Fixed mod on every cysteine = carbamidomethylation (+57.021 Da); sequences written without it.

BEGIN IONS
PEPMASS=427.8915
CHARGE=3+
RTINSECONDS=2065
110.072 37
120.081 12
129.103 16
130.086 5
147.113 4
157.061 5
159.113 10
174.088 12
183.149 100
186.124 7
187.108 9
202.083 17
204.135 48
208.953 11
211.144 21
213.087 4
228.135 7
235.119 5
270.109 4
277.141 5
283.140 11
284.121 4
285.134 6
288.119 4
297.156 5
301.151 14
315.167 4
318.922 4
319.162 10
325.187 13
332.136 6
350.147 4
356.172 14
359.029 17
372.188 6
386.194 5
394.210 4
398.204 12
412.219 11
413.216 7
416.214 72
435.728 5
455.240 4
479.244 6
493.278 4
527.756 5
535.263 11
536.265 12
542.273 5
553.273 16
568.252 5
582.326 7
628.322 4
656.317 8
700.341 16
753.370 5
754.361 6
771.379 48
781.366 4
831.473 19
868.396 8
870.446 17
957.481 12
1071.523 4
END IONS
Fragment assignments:
  183.149 a2
  416.214 y4
  771.379 y7
  204.135 y2
  110.072 immonium H
  211.144 b2
  202.083 int NS
  870.446 y8
  700.341 y6
  553.273 y5
  129.103 y1-H2O
  356.172 int AFH
  301.151 y3-H2O
  325.187 b3
  536.265 y10++
  120.081 immonium F
  957.481 y9
  398.204 y4-H2O
  174.088 int NS-CO
  412.219 b4
  535.263 y5-H2O
  319.162 y3
  187.108 y2-NH3
  228.135 int IN
  186.124 y2-H2O
  582.326 b6
  372.188 int NSVA
  479.244 y9++
  285.134 int FH
  386.194 y7++
  527.756 y10-NH3++
  235.119 int HP
  753.370 y7-H2O
  277.141 y5++
  297.156 int INS-H2O
  130.086 y1-NH3
  435.728 y8++
  147.113 y1
  1071.523 y10
  350.147 int HPD
  394.210 b4-H2O
  315.167 int INS
  213.087 int PD
  455.240 int VAFH
  493.278 b5-H2O
  270.109 int PDG
Interpretation: PINSVAFHPDGK
P(correct): 0.99
Also possible: none in contention
PTMs: none; Share of listed intensity explained: 83%; Backbone bonds with an ion: 10 of 11; Protein: Eukaryotic translation initiation factor 3 subunit I (EIF3I, Q13347); Precursor neutral mass: 1280.653 Da; Residues whose order the peaks leave open: P1-I2

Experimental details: The biological source of the sample is Homo sapiens. Spectra were acquired by HCD fragmentation.